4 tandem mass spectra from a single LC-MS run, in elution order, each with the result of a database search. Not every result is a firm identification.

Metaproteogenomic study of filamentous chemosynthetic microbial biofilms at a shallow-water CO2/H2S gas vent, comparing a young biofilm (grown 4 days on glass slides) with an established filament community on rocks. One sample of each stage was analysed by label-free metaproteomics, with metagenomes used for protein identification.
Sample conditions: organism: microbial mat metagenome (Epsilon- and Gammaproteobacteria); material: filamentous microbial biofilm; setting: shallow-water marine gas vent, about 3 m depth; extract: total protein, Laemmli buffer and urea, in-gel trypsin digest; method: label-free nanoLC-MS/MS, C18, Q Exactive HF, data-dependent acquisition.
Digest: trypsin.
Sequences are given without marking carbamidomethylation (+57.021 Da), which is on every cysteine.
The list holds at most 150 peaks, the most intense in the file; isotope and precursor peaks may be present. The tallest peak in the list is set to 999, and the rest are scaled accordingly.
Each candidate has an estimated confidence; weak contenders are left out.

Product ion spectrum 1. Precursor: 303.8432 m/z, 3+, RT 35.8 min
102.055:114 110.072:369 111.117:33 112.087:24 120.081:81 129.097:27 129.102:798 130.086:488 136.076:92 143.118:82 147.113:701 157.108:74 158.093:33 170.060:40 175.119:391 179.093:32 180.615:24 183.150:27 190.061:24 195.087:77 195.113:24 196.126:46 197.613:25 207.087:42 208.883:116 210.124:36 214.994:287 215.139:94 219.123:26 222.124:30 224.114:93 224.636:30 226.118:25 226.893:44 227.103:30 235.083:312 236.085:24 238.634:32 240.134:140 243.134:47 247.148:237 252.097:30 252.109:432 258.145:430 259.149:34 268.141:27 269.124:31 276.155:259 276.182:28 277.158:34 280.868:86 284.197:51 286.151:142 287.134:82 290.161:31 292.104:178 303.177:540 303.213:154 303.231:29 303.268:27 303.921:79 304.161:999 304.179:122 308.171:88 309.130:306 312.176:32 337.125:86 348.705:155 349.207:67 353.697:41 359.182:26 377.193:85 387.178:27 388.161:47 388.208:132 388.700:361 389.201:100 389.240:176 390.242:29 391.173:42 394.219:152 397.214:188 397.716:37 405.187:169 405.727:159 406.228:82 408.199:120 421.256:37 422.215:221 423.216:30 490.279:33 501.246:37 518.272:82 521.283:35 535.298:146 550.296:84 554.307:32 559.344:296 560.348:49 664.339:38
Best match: VNHGIIEK
Reliability: 0.98
Elemental formula: C40H68N12O12
Precursor mass error: -0.2 ppm
Intensity explained: 42%
Explained peaks: 102.055 imm(E), 110.072 imm(H), 129.102 y1-H2O, 130.086 y1-NH3, 147.113 y1, 258.145 y2-H2O, 259.149 y2-H2O isotope, 276.155 y2, 277.158 y2 isotope, 284.197 internal-GII, 308.171 internal-HGI, 309.130 internal-NHG, 348.705 y6++, 349.207 y6++ isotope, 389.240 y3, 390.242 y3 isotope, 391.173 b4-NH3, 397.214 y7-NH3++, 397.716 y7-NH3++ isotope, 405.727 y7++, 406.228 y7++ isotope, 408.199 b4, 421.256 internal-HGII, 422.215 internal-NHGI, 423.216 internal-NHGI isotope, 521.283 b5, 559.344 y5, 560.348 y5 isotope

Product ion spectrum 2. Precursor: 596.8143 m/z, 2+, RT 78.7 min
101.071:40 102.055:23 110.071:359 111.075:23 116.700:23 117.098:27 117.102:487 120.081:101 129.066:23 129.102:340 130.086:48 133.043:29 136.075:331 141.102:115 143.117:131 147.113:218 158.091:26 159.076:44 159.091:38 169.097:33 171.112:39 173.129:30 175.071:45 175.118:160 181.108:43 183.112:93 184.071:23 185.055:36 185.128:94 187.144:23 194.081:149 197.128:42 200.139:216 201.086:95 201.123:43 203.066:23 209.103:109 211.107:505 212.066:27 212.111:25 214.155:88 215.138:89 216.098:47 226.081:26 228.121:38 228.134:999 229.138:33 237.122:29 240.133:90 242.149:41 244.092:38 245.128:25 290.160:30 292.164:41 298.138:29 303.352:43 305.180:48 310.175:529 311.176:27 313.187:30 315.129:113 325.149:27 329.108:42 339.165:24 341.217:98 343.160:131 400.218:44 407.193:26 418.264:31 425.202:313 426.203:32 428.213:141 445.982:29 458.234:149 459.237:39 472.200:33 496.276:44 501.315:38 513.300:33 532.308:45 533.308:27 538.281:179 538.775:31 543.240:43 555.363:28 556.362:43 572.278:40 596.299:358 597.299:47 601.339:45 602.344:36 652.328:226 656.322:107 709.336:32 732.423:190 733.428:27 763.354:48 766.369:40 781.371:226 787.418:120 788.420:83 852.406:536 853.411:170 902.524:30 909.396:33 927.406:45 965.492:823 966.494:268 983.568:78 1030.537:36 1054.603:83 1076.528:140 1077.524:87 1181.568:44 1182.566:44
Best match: VQLAENIDYK
Reliability: 0.50
Alternative assignments: VQLAENLDYK, 0.50
Explained peaks (first sequence): 101.071 imm(Q), 102.055 imm(E), 129.102 y1-H2O, 130.086 y1-NH3, 136.075 imm(Y), 147.113 y1, 185.128 internal-LA, 200.139 a2, 201.086 internal-AE, 211.107 b2-NH3, 212.111 b2-NH3 isotope, 214.155 internal-QL-CO, 216.098 internal-EN-CO, 226.081 internal-EN-H2O, 228.134 b2, 229.138 b2 isotope, 242.149 internal-QL, 244.092 internal-EN, 292.164 y2-H2O, 310.175 y2, 311.176 y2 isotope, 313.187 internal-QLA, 315.129 internal-AEN, 341.217 b3, 343.160 internal-NID, 407.193 y3-H2O, 425.202 y3, 426.203 y3 isotope, 428.213 internal-LAEN, 472.200 internal-ENID, 538.281 y4, 652.328 y5, 763.354 y6-H2O, 781.371 y6, 852.406 y7, 853.411 y7 isotope, 965.492 y8, 966.494 y8 isotope, 1076.528 y9-NH3, 1077.524 y9-NH3 isotope

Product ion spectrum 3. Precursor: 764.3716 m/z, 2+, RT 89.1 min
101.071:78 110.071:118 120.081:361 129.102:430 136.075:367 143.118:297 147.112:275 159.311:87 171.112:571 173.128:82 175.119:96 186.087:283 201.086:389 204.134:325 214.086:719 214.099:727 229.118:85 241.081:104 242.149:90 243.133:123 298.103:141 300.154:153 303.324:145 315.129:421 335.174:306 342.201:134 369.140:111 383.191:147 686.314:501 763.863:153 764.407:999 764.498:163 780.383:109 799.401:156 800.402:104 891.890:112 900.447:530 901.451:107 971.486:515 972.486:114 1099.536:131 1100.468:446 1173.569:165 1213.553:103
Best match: VAEEQATLATYM[Oxidation]GK
Reliability: 0.99
Elemental formula: C65H106N16O24S
Precursor mass error: -0.0 ppm
Intensity explained: 40%
Explained peaks: 101.071 imm(Q), 129.102 y1-H2O, 136.075 imm(Y), 143.118 a2, 147.112 y1, 171.112 b2, 204.134 y2, 300.154 b3, 686.314 y6, 799.401 y7, 800.402 y7 isotope, 900.447 y8, 901.451 y8 isotope, 971.486 y9, 972.486 y9 isotope, 1099.536 y10

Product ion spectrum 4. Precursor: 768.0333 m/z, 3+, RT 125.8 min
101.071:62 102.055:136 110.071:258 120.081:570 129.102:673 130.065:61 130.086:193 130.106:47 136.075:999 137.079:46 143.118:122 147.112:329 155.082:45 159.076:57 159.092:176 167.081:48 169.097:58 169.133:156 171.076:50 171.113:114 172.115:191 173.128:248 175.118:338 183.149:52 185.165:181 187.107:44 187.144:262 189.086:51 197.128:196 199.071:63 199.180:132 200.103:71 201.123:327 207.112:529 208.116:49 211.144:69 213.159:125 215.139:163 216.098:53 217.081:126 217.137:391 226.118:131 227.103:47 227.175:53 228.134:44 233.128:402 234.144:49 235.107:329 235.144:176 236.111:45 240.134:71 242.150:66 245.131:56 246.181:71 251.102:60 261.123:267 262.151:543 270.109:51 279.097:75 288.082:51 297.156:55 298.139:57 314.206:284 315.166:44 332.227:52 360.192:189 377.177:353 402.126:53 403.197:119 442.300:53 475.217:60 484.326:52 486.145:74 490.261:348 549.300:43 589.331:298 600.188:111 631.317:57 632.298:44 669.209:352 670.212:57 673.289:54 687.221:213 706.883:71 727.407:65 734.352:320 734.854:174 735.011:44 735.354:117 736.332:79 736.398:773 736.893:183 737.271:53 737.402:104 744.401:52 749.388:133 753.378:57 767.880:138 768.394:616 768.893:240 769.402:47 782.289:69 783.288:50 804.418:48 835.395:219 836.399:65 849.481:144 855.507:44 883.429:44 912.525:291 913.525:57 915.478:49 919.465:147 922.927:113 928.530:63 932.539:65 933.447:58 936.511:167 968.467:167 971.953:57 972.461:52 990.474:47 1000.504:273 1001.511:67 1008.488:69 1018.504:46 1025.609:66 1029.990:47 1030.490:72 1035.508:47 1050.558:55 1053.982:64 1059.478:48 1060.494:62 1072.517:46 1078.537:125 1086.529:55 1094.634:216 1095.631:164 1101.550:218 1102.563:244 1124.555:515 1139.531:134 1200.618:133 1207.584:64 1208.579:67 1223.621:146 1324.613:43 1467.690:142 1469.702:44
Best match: no reliable match